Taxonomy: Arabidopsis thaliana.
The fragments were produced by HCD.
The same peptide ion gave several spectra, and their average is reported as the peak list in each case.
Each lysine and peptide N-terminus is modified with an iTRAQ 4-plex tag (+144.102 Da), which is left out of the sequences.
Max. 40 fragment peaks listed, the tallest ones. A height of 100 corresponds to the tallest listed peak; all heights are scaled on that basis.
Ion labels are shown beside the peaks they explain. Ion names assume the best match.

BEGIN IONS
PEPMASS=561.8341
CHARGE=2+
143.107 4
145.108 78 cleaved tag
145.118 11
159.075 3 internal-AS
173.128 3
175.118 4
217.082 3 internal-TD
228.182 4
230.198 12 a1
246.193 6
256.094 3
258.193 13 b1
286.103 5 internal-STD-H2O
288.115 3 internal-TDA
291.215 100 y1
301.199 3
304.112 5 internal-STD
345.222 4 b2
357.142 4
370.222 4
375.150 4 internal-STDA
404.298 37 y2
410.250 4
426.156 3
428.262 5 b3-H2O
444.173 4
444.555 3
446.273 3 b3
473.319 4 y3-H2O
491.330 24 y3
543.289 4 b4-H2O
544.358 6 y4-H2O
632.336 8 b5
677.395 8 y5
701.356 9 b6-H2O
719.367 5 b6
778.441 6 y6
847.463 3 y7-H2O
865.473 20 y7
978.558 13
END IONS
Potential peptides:
#1 ISTDASIK (almost certain)
Molecular formula: C43[13C]6H87N11[15N]2O16 | Monoisotopic mass: 1121.6536 Da | Intensity explained: 83% | Backbone bonds with an ion: 6 of 7 | Organism: Arabidopsis thaliana | Residues the ladder does not order: D4-A5